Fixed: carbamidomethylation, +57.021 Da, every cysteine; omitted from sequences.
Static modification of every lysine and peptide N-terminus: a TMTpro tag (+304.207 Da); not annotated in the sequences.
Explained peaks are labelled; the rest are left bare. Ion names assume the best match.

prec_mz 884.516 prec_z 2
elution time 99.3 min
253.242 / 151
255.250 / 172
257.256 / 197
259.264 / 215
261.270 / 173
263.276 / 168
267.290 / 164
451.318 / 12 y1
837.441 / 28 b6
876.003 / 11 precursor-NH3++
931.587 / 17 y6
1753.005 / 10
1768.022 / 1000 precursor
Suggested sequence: GGPFSSPQAALK, 0.60; alternatively another sequence or form, 0.40
Measured neutral mass: 1767.017 Da

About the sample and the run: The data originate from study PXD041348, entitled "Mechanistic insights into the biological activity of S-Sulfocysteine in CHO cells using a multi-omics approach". Species: Cricetulus griseus. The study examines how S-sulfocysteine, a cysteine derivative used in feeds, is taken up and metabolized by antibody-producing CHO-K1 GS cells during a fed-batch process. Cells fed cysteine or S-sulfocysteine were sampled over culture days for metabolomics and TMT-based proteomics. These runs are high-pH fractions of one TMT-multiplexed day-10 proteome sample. Protein cleavage by trypsin. The mass spectrometer was timsTOF Pro.